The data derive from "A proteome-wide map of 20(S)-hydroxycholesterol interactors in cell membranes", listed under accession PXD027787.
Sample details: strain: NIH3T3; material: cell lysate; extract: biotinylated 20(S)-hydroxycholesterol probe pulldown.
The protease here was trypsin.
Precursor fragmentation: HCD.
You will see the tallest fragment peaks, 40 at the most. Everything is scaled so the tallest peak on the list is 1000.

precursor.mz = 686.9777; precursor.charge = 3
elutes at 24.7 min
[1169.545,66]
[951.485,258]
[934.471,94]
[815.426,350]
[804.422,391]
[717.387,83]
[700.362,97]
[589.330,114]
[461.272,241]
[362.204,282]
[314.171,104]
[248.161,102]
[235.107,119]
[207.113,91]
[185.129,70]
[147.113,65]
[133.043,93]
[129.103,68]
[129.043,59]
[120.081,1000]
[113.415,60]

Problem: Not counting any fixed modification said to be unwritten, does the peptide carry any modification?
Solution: Yes, the peptide is modified: carbamidomethylation on C10.

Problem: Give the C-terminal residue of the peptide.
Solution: Lysine (K).

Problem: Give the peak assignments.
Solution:
147.113  y1
248.161  y2
362.204  y3
461.272  y4
589.330  y5
717.387  y6
804.422  y7
951.485  y8
235.107  b2
129.103  y1-H2O
700.362  y6-NH3
934.471  y8-NH3
207.113  a2
120.081  imm(F)
133.043  imm(C(cam))

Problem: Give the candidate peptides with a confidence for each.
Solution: FSGELNNEGC[Carbamidomethyl]FSQQVNTK
Reliability: 99%
Other contenders: none

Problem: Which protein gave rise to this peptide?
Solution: Alpha-2-macroglobulin (A2M, Q7SIH1, Bos taurus), residues 290 to 307.

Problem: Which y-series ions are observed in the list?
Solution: y1, y2, y3, y4, y5, y6, y7 and y8.

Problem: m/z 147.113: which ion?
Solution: mz=147.113; ion=y1; description=the last residue (K), charge 1+

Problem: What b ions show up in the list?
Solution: b2.